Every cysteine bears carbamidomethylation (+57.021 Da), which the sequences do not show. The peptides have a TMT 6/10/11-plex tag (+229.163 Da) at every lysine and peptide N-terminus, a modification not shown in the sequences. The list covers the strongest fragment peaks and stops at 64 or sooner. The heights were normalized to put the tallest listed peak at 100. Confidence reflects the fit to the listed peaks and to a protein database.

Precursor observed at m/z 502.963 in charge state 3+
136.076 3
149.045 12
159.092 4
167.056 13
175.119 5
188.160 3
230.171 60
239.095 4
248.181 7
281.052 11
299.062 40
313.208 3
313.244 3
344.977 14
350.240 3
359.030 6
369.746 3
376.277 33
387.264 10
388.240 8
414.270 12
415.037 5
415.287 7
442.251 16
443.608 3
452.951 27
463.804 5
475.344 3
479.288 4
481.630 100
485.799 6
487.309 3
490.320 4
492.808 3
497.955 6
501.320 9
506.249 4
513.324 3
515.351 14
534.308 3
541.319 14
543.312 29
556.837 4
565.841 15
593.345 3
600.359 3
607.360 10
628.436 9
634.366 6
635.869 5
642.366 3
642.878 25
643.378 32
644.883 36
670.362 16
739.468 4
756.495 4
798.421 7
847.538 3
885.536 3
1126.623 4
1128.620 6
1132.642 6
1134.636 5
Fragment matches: 376.277 y1, 387.264 y4(2+), 501.320 y6(2+), 565.841 y7(2+), 506.249 b2, 515.351 y2-17, 628.436 y3-17, 756.495 y4-17, 885.536 y5-17, 492.808 y6-17(2+), 556.837 y7-18(2+), 442.251 b2-64, 541.319 b3-64, 670.362 b4-64, 798.421 b5-64, 481.630 parent-64(3+), 230.171 whole tag
Peptide candidates:
  M[Oxidation]EVEQLRK	0.90
Mods: oxidation on M1; Formula: C59[13C]8H117N15[15N]2O19S; Intensity explained: 44%; Cleavages seen: 4 of 7; Source protein: Guanine nucleotide-binding protein G(I)/G(S)/G(O) subunit gamma-11 (Gng11, P61953); Organism: Mus musculus; Neutral mass: 1505.867 Da

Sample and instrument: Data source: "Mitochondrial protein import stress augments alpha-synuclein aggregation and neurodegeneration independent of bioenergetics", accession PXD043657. Derived from Mus musculus. Sample details: material: spinal cord, Triton X-100 insoluble fraction; extract: 0.5% Triton X-100 insoluble fraction. Peptides were generated by digestion with trypsin. Mass spectrometer: Orbitrap Fusion Lumos.